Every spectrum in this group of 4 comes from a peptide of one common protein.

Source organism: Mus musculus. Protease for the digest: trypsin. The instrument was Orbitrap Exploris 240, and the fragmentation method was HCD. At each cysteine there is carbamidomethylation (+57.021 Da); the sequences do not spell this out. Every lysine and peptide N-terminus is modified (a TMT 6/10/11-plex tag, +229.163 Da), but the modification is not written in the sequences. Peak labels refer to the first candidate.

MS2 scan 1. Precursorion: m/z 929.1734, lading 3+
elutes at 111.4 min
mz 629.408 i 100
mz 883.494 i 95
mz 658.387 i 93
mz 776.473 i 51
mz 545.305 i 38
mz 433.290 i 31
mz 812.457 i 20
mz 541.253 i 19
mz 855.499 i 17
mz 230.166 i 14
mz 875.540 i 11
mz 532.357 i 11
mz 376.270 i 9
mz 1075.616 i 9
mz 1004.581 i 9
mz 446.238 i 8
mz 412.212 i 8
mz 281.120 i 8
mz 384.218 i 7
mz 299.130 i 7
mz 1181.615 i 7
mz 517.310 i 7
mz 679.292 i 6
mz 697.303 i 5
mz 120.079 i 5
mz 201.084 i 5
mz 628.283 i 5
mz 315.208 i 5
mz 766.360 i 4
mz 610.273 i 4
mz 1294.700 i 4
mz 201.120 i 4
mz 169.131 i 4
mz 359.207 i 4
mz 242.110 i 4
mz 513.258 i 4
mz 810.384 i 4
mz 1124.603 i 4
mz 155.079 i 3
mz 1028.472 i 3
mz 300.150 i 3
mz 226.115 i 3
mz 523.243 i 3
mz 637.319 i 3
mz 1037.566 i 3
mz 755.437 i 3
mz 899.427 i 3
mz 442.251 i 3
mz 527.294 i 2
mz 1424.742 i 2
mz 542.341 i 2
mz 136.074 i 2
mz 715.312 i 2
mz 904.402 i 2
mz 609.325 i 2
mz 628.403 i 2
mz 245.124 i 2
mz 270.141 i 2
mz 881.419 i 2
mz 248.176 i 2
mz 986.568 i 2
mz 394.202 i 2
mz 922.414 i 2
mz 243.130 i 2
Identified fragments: {"y_1 +K": 376.27, "y_2 +G": 433.29, "y_3 +V": 532.36, "y_4 +P": 629.41, "y_4^2+": 315.21, "y_5 +F": 776.47, "y_6 +V": 875.54, "y_7 +E": 1004.58, "y_8 +A": 1075.62, "b_1 +E": 359.21, "b_2 +S": 446.24, "b_3 +V": 545.31, "b_4 +L": 658.39, "b_5 +P": 755.44, "b_6 +G": 812.46, "b_7 +A": 883.49, "b_9 +PG": 1037.57, "b_10 +S": 1124.60, "b_11 +G": 1181.62, "b_12 +L": 1294.70, "y_7-H2O": 986.57, "b_3-H2O": 527.29, "a_3": 517.31, "a_7": 855.50, "internal PG": 155.08, "internal AE": 201.08, "internal SL": 201.12, "internal PGA": 226.12, "internal PGS": 242.11, "internal LE": 243.13, "internal FP": 245.12, "internal PGSG": 299.13, "internal GLE": 300.15, "internal PGSGL": 412.21, "internal PGSGLE": 541.25, "immonium F": 120.08, "whole tag": 230.17}
Peptide matches:
- ESVLPGAPGSGLESSLAEVFPVGK (confidence 99%)

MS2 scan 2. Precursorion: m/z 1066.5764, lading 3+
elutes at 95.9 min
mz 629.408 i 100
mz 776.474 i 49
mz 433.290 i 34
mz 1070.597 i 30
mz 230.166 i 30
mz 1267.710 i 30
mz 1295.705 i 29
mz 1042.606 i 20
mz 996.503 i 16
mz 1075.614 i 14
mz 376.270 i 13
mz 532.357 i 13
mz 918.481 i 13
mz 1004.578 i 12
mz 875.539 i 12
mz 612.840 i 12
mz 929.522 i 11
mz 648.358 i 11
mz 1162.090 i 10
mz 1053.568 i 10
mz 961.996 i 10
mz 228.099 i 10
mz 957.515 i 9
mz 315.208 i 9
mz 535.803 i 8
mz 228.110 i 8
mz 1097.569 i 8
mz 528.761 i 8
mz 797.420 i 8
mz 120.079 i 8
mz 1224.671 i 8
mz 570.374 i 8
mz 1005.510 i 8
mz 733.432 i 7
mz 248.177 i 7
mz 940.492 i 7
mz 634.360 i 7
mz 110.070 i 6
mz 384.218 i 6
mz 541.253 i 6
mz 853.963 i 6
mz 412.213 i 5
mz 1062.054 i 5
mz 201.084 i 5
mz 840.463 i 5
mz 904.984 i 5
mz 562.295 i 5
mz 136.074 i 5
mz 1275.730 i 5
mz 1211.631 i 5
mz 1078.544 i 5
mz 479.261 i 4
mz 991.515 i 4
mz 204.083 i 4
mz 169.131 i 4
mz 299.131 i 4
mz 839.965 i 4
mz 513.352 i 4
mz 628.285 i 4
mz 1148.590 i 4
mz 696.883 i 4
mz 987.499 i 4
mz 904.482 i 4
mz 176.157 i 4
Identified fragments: {"y_1 +K": 376.27, "y_2 +G": 433.29, "y_3 +V": 532.36, "y_4 +P": 629.41, "y_4^2+": 315.21, "y_5 +F": 776.47, "y_6 +V": 875.54, "y_7 +E": 1004.58, "y_8 +A": 1075.61, "y_10 +SL": 1275.73, "b_7": 957.52, "b_7^2+": 479.26, "b_8 +L": 1070.60, "b_8^2+": 535.80, "b_10 +PG": 1224.67, "b_10^2+": 612.84, "b_11 +A": 1295.71, "b_11^2+": 648.36, "b_12^2+ +P": 696.88, "b_15^2+ +GSG": 797.42, "b_16^2+ +L": 853.96, "b_17^2+ +E": 918.48, "b_18^2+ +S": 962.00, "b_19^2+ +S": 1005.51, "b_20^2+ +L": 1062.05, "b_21^2+ +A": 1097.57, "b_22^2+ +E": 1162.09, "b_23^2+ +V": 1211.63, "b_7-NH3": 940.49, "b_8-NH3": 1053.57, "b_19-H2O^2+": 996.50, "a_7": 929.52, "a_8": 1042.61, "a_11": 1267.71, "internal AE": 201.08, "internal PGSG": 299.13, "internal PGSGL": 412.21, "internal PGSGLE": 541.25, "immonium F": 120.08, "whole tag": 230.17}
Peptide matches:
- AGQRESVLPGAPGSGLESSLAEVFPVGK (confidence 99%)

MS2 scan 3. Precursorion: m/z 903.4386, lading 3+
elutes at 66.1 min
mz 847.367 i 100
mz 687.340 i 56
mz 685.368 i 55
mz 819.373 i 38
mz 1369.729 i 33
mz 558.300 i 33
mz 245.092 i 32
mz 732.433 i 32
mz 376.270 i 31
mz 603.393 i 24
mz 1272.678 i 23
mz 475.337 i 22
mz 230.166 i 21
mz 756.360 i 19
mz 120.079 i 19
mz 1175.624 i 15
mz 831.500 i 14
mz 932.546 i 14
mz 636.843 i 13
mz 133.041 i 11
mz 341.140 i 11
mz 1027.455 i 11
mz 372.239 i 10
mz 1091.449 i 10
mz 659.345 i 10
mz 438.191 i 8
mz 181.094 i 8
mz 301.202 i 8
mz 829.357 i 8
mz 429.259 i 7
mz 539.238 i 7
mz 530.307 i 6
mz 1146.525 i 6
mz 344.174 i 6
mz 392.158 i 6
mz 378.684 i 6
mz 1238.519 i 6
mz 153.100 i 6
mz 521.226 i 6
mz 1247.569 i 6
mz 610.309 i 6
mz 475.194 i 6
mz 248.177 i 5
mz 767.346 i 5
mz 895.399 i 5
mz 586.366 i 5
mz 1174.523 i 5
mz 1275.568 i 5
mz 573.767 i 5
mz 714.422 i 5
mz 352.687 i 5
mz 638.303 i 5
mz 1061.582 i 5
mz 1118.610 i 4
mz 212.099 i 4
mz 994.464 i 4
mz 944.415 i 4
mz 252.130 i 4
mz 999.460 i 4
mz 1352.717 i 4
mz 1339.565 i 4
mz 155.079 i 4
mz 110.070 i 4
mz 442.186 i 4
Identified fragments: {"y_1 +K": 376.27, "y_2 +V": 475.34, "y_3 +Q": 603.39, "y_4 +E": 732.43, "y_5 +V": 831.50, "y_6 +T": 932.55, "y_7 +E": 1061.58, "y_8 +G": 1118.61, "y_9 +G": 1175.62, "y_10 +P": 1272.68, "y_10^2+": 636.84, "y_11 +P": 1369.73, "y_11^2+": 685.37, "b_1 +A": 301.20, "b_2 +A": 372.24, "b_3 +G": 429.26, "b_4 +E": 558.30, "b_5 +E": 687.34, "b_6 +C": 847.37, "b_7 +P": 944.42, "b_8 +M(+15.99)": 1091.45, "b_9 +F": 1238.52, "b_10 +T": 1339.57, "y_3-NH3": 586.37, "y_4-H2O": 714.42, "b_6-H2O": 829.36, "b_8-CH4SO": 1027.46, "b_9-CH4SO": 1174.52, "b_10-CH4SO": 1275.57, "a_4": 530.31, "a_5": 659.35, "a_6": 819.37, "internal PG": 155.08, "internal PGG": 212.10, "internal PM(+15.99)": 245.09, "internal PPG": 252.13, "internal PGGE": 341.14, "internal PM(+15.99)F": 392.16, "internal PPGGE": 438.19, "internal PGGET": 442.19, "internal PPGGET": 539.24, "immonium F": 120.08, "immonium C(cam)": 133.04, "whole tag": 230.17}
Peptide matches:
- AAGEECPM(+15.99)FTPPGGETVEQVK (confidence 99%)

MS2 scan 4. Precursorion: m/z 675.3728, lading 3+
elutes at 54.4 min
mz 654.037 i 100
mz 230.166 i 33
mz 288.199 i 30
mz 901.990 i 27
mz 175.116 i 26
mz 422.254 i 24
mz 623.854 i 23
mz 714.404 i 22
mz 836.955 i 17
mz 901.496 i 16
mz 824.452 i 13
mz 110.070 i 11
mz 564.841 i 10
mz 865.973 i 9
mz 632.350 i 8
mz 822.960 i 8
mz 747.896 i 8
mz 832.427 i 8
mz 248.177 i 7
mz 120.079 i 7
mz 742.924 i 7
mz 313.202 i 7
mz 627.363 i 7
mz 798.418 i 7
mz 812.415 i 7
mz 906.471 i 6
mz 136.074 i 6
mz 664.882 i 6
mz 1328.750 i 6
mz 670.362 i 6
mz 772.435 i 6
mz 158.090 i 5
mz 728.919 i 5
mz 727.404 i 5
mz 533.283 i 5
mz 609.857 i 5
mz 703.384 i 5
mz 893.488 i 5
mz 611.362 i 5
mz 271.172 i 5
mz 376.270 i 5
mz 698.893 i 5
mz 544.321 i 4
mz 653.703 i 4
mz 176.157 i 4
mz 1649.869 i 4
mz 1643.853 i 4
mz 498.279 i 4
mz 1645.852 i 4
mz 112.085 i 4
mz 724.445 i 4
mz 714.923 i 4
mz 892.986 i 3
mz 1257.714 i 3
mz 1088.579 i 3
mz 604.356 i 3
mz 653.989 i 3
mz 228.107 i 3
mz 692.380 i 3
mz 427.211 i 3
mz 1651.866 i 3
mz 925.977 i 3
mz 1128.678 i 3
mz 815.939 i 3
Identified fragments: {"y_1 +R": 175.12, "y_2 +L": 288.20, "y_6": 714.40, "y_8 +GK": 1128.68, "y_8^2+": 564.84, "y_9 +E": 1257.71, "y_10 +A": 1328.75, "y_10^2+": 664.88, "y_12^2+ +GV": 742.92, "y_13^2+ +Y": 824.45, "y_1-NH3": 158.09, "y_2-NH3": 271.17, "y_13-NH3^2+": 815.94, "b_3-CH4SO": 533.28, "b_4-CH4SO": 632.35, "b_5-CH4SO": 703.38, "b_6-CH4SO": 832.43, "p-CH4SO^3+": 654.04, "internal PLSE": 427.21, "internal EGK": 544.32, "immonium R-NH3": 112.09, "immonium Y": 136.07, "whole tag": 230.17}
Peptide matches:
- M(+15.99)YGVAEGKPLSELR (confidence 99%)

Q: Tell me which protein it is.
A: Fructose-2,6-bisphosphatase TIGAR (Tigar, Q8BZA9).

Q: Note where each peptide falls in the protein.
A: MYGVAEGKPLSELR (91-104), AAGEECPMFTPPGGETVEQVK (109-129), AGQRESVLPGAPGSGLESSLAEVFPVGK (147-174), ESVLPGAPGSGLESSLAEVFPVGK (151-174).

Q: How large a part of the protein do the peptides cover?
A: A total of 63 of 269 residues (23%).